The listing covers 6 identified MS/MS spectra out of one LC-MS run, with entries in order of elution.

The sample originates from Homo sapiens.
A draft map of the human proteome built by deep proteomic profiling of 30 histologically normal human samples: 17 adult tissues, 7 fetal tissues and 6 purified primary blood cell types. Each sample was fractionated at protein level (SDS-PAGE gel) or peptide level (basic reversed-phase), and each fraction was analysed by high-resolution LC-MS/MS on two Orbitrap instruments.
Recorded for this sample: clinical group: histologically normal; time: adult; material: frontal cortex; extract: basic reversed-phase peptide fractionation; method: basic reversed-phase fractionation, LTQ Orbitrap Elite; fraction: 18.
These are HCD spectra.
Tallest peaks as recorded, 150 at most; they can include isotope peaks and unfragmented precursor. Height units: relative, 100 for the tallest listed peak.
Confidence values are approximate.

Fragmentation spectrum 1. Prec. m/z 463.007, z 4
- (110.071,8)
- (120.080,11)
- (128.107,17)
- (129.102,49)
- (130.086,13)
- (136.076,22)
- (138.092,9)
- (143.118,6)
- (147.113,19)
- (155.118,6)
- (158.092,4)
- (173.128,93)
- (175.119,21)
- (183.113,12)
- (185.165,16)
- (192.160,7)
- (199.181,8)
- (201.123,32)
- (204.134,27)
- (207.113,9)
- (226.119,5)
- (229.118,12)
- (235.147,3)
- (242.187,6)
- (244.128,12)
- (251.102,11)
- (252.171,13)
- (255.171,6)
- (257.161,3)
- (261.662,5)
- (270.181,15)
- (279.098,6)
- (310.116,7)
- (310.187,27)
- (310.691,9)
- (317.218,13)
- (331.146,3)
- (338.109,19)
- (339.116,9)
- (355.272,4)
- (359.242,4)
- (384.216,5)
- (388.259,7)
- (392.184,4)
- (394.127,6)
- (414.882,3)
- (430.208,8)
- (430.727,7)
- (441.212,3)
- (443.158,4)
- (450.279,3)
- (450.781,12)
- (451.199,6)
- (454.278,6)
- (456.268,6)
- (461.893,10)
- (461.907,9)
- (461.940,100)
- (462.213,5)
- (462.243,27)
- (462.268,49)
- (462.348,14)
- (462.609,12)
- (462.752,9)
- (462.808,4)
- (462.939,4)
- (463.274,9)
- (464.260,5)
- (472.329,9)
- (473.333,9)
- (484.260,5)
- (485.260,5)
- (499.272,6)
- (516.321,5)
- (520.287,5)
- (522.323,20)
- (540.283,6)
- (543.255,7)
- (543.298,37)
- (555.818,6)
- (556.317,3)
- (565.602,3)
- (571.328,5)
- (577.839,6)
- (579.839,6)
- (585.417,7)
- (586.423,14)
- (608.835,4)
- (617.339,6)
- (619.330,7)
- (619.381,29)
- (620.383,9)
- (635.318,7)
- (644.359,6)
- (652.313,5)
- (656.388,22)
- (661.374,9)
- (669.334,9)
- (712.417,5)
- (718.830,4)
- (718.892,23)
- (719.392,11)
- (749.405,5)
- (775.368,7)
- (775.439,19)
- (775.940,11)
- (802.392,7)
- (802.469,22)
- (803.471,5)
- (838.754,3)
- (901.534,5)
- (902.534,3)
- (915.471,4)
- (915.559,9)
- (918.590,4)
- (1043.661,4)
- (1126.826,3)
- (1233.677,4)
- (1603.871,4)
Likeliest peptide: VTVLDYDKIGKNDAIGK
ID confidence: 0.90
Calculated monoisotopic mass: 1847.9993 Da
Taxon: Homo sapiens
Ion assignments:
y1-H2O	129.10
y1-NH3	130.09
immonium Y	136.08
y1	147.11
a2	173.13
b2-H2O	183.11
b2	201.12
y2	204.13
y3	317.22
y4	388.26
int(LDY)	392.18
int(DYD)	394.13

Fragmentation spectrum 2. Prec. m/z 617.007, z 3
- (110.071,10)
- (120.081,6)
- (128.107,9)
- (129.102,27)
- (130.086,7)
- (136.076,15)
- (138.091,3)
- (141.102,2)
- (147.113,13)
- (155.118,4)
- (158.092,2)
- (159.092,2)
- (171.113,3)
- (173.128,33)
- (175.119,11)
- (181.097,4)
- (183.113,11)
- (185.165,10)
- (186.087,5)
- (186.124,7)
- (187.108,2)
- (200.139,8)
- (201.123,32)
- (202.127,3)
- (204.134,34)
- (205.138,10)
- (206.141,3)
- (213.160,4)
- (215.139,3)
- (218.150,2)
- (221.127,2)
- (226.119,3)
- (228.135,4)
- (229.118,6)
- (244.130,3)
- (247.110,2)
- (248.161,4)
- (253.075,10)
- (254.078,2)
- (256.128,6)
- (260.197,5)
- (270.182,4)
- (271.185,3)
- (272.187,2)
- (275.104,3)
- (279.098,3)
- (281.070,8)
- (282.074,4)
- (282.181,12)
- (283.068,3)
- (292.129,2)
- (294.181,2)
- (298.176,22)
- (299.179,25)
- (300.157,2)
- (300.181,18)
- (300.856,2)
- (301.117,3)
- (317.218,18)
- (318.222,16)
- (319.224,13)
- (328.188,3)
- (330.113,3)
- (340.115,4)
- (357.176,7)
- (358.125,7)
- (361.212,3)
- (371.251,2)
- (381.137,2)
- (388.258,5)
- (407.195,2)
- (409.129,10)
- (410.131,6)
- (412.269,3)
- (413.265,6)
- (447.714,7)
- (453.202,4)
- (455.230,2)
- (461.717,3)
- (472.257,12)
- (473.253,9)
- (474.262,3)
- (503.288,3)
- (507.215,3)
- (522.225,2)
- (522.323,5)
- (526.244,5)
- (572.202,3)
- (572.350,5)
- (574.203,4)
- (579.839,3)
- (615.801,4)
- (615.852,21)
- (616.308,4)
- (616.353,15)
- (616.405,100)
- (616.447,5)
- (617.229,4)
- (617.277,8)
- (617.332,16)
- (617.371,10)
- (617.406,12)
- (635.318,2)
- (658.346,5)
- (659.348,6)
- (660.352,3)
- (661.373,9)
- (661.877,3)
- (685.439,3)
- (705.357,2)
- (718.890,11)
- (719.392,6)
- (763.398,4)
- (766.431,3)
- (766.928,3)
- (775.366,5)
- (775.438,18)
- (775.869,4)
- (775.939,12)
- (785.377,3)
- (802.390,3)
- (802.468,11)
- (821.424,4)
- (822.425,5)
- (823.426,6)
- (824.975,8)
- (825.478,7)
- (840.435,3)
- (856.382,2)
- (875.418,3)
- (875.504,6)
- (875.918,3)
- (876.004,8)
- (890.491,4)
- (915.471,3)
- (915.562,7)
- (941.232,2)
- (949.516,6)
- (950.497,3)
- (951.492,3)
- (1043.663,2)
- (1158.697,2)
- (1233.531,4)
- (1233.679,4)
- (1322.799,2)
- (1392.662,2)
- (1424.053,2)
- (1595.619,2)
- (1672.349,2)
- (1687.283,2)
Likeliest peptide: VTVLDYDKIGKNDAIGK
ID confidence: 0.99
Calculated monoisotopic mass: 1847.9993 Da
Taxon: Homo sapiens
Ion assignments:
y1-H2O	129.10
y1-NH3	130.09
immonium Y	136.08
y1	147.11
a2	173.13
b2-H2O	183.11
y2-H2O	186.12
y2-NH3	187.11
b2	201.12
b2 isotope	202.13
y2	204.13
y2 isotope	205.14
y2 2nd isotope	206.14
b3-H2O	282.18
y6-H2O 2+	300.16
int(NDA)	301.12
y3	317.22
int(VLD)	328.19
int(DAIG)	357.18
y4	388.26
int(YDK)	407.20
y5	503.29
int(DYDK)	522.23
y10 2+	522.32
y11 2+	579.84
y12 2+	661.37
y12 2+ isotope	661.88

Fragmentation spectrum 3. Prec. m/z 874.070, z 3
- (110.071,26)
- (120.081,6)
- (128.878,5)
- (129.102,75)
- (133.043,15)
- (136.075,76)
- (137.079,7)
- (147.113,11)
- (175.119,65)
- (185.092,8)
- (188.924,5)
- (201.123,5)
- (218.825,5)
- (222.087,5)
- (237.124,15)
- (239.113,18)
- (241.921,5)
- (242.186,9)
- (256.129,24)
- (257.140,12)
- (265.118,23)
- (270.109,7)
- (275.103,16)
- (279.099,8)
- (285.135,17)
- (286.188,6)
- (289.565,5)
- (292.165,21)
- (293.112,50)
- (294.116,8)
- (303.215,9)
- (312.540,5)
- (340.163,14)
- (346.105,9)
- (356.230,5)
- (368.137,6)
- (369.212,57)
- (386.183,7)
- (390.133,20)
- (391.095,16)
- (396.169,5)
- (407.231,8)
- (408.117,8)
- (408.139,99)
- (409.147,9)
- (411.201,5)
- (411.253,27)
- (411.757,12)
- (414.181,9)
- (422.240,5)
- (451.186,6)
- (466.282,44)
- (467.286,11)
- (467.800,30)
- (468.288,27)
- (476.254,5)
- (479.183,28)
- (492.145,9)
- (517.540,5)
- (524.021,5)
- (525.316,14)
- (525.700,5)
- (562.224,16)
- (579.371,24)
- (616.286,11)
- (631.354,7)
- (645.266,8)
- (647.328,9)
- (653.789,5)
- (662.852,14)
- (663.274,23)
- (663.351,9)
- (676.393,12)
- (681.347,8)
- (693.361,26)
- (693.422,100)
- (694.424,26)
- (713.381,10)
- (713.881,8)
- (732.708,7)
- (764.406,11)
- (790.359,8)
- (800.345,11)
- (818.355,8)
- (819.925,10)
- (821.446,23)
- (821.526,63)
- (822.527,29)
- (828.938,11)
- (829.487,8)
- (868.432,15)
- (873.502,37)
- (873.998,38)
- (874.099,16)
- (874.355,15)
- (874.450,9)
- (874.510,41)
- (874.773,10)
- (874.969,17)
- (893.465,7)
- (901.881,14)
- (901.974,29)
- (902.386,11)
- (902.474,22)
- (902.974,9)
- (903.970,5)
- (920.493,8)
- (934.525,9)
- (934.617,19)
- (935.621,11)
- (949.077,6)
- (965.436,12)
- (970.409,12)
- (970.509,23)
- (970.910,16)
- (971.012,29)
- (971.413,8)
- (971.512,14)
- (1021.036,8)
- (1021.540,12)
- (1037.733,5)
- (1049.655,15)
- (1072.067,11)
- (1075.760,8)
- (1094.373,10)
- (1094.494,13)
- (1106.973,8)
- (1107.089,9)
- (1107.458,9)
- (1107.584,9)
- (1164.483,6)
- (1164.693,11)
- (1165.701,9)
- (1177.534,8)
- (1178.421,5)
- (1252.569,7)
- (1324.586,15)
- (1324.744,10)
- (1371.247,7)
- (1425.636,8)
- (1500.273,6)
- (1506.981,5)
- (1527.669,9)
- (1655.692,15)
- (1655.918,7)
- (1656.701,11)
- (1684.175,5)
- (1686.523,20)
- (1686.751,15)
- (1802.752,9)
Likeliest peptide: (ac)-SYDATTHFETTC(cam)NDIKDIYKR
ID confidence: 0.90
Calculated monoisotopic mass: 2619.1911 Da
Taxon: Homo sapiens
Ion assignments:
immonium H	110.07
immonium F	120.08
immonium C(cam)	133.04
immonium Y	136.08
immonium Y isotope	137.08
y1	175.12
a2	265.12
b2-H2O	275.10
y2-NH3	286.19
b2	293.11
b2 isotope	294.12
y2	303.22
int(TTH)	340.16
int(THF)	386.18
b3-H2O	390.13
int(HFE-H2O)	396.17
b3	408.14
int(ATTH)	411.20
int(HFE)	414.18
a4	451.19
y3	466.28
y3 isotope	467.29
y7 2+	468.29
b4	479.18
b5-H2O	562.22
y4	579.37
y10 2+	662.85
b6-H2O	663.27
y10 2+ isotope	663.35

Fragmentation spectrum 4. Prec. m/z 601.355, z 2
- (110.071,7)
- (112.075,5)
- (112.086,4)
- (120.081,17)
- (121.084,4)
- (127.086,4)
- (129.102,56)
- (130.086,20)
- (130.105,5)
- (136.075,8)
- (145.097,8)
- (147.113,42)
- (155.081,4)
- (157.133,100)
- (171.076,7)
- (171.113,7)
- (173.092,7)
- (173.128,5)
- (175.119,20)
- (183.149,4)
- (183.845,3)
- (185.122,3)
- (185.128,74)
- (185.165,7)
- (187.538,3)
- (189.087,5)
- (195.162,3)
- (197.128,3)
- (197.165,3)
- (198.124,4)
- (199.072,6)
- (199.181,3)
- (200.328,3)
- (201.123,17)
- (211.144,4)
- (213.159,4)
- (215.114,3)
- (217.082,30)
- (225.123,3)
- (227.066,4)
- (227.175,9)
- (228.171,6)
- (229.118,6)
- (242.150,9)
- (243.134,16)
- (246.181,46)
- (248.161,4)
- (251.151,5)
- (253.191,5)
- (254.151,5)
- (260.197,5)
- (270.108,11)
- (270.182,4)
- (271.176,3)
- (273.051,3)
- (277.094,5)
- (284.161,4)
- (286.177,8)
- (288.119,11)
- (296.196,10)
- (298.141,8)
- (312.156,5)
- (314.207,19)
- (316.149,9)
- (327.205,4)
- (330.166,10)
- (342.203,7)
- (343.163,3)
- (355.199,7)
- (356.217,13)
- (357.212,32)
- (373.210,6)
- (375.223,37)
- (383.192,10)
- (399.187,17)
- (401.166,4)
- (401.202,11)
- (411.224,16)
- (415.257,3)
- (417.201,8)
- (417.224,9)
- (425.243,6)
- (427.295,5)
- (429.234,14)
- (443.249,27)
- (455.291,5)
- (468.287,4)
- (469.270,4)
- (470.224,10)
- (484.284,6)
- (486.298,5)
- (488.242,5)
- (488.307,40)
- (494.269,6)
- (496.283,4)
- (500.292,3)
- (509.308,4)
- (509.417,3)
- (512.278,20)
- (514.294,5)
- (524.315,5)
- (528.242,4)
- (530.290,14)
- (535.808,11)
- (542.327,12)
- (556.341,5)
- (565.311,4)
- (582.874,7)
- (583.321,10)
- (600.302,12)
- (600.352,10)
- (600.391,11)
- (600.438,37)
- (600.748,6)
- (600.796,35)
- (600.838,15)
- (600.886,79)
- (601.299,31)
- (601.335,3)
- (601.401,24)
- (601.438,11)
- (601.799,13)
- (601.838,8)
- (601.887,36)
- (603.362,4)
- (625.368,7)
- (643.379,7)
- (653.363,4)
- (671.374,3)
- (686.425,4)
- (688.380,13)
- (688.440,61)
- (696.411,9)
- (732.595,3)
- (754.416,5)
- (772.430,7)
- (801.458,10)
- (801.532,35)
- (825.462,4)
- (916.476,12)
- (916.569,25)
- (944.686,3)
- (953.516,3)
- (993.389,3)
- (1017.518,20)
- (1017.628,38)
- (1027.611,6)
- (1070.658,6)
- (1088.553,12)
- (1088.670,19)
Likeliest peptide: LATDLSLIEVK
ID confidence: 0.99
Calculated monoisotopic mass: 1200.6966 Da
Taxon: Homo sapiens
Ion assignments:
y1-H2O	129.10
y1-NH3	130.09
y1-H2O isotope	130.11
y1	147.11
a2	157.13
b2	185.13
y2-H2O	228.17
y2	246.18
int(ATD-H2O)	270.11
b3	286.18
int(ATD)	288.12
int(LSL-H2O)	296.20
int(DLS-H2O)	298.14
int(TDL-H2O)	312.16
int(LSL)	314.21
int(DLS)	316.15
int(TDL)	330.17
int(IEV)	342.20
int(LIE)	356.22
y3-H2O	357.21
a4	373.21
y3	375.22
b4-H2O	383.19
b4	401.20
int(DLSL)	429.23
int(SLIE)	443.25
y4	488.31
y9-H2O 2+	500.29
y10-H2O 2+	535.81

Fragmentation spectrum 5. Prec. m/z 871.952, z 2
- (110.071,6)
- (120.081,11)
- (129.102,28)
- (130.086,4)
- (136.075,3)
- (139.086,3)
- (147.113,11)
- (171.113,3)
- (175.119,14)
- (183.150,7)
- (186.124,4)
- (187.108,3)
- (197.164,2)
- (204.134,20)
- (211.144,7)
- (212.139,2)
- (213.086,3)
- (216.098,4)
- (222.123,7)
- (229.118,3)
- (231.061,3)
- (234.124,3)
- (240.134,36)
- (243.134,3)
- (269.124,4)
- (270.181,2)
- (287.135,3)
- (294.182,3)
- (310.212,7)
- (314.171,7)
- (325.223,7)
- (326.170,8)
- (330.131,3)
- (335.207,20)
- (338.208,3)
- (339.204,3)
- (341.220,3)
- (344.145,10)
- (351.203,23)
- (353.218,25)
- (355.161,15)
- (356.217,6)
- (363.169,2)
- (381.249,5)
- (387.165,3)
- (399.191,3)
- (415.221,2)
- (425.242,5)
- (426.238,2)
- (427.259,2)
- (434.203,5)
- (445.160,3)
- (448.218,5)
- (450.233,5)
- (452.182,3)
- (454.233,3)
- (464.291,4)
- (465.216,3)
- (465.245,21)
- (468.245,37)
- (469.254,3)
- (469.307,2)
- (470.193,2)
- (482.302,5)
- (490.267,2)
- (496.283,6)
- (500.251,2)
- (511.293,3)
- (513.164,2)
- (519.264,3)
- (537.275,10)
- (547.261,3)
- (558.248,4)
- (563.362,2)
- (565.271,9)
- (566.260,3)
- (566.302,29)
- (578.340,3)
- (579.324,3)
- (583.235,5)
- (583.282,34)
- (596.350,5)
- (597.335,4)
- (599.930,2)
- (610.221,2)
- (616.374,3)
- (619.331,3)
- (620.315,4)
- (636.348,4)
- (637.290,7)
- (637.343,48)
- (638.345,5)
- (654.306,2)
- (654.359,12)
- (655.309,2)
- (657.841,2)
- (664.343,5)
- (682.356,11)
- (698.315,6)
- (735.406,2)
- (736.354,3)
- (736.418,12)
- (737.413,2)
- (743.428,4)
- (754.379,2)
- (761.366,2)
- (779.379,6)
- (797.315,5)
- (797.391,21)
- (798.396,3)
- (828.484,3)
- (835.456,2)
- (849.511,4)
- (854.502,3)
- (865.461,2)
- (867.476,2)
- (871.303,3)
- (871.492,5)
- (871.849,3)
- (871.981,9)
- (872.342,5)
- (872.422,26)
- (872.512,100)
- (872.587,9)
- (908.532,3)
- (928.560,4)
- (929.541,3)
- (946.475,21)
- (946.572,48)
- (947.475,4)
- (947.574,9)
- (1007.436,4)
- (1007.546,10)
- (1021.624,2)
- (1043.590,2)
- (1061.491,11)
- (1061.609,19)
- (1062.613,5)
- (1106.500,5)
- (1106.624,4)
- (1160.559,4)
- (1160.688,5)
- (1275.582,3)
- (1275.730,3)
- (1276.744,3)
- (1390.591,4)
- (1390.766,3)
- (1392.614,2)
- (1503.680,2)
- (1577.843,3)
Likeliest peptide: (pyro)-QKLDDVDPLVATNFGK
ID confidence: 0.99
Calculated monoisotopic mass: 1741.8887 Da
Taxon: Homo sapiens
Ion assignments:
immonium F	120.08
y1-H2O	129.10
y1-NH3	130.09
y1	147.11
int(VA)	171.11
int(PL-CO)	183.15
y2-H2O	186.12
y2-NH3	187.11
y2	204.13
int(PL)	211.14
a2	212.14
int(DP)	213.09
int(TN)	216.10
b2-H2O	222.12
int(LD)	229.12
int(DD)	231.06
b2	240.13
int(ATN-H2O)	269.12
int(ATN)	287.14
int(PLV)	310.21
a3	325.22
int(DPL)	326.17
int(DDV)	330.13
b3-H2O	335.21
int(LDD)	344.15
y3	351.20
b3	353.22
int(TNF)	363.17
int(PLVA)	381.25
y8 2+	425.24
int(ATNF)	434.20
int(DDVD)	445.16
y4-NH3	448.22
b4-H2O	450.23
y4	465.25
b4	468.25

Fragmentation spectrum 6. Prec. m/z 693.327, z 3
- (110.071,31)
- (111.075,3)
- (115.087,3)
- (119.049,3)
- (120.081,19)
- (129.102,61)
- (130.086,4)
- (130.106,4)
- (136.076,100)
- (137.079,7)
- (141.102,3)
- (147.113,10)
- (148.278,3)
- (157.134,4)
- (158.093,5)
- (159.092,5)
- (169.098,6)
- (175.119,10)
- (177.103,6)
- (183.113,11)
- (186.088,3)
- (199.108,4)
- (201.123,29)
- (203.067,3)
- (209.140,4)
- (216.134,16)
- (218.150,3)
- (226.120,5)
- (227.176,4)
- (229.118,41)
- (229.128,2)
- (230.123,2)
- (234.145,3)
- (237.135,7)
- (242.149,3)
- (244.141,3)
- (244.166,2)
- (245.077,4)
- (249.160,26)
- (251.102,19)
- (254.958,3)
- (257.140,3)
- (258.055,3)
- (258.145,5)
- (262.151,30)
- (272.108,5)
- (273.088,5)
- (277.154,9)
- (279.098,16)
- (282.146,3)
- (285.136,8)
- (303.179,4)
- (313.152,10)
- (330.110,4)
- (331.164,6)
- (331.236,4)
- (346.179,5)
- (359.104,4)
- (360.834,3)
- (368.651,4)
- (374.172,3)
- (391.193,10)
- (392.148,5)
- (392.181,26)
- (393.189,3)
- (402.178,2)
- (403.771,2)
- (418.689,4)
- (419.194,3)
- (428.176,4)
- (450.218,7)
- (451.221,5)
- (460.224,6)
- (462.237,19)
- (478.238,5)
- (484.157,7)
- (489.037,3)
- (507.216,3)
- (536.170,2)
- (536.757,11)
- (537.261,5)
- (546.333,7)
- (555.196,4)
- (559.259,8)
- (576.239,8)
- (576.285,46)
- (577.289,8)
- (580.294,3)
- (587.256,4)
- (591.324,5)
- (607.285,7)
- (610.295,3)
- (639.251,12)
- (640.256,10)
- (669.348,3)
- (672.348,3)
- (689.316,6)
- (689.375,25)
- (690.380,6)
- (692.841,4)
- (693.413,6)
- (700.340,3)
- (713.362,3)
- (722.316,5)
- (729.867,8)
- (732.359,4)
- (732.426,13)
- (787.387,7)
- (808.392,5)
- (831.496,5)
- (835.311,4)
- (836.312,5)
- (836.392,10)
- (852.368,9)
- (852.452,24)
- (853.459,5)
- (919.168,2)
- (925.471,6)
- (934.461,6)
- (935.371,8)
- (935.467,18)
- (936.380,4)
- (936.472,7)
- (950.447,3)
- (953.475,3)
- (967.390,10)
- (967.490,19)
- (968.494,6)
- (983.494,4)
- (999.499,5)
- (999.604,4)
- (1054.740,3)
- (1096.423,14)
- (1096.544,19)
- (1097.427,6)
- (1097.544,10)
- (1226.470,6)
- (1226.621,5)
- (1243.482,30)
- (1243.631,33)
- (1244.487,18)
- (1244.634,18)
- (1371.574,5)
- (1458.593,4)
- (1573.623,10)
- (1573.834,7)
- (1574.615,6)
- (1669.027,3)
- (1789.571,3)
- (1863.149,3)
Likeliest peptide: IDYIDSKFEDYLNAESR
ID confidence: 0.90
Calculated monoisotopic mass: 2076.9640 Da
Taxon: Homo sapiens
Ion assignments:
immonium F	120.08
immonium Y	136.08
immonium Y isotope	137.08
y1-NH3	158.09
y1	175.12
a2	201.12
b2	229.12
b2 isotope	230.12
y2-H2O	244.14
y2	262.15
int(DSK-H2O)	313.15
int(DSK)	331.16
b3-H2O	374.17
y3	391.19
int(FED)	392.15
b3	392.18
int(YLNA)	462.24
b6-H2O	689.32